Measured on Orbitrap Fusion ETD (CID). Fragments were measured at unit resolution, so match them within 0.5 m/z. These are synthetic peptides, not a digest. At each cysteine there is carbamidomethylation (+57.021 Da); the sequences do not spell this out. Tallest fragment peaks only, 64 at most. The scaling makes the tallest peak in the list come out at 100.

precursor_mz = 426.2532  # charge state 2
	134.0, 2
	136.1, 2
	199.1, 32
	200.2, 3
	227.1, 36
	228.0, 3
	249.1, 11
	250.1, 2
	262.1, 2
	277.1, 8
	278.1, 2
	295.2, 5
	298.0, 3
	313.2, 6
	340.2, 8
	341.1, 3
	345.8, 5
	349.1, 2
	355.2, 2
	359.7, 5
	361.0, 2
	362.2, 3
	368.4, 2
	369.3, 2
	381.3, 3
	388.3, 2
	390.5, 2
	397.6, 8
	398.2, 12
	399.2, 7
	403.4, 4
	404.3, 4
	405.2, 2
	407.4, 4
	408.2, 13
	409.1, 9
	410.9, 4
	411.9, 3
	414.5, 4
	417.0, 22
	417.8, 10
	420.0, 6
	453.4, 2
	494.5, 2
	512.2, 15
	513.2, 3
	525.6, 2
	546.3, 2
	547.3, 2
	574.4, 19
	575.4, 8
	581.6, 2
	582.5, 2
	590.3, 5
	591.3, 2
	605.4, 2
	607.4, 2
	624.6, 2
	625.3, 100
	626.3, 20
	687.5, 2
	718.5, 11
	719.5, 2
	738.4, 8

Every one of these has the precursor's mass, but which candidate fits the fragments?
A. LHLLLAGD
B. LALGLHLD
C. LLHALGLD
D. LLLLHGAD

Candidate D: LLLLHGAD.

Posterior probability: 99%
What each peak is:
625.3	y6
227.1	b2
199.1	a2
417.0	parent-H2O++
626.3	y6 isotope
512.2	y5
718.5	b7
340.2	b3
738.4	y7
590.3	b5
513.2	y5 isotope
134.0	y1
591.3	b5 isotope
719.5	b7 isotope
453.4	b4
262.1	y3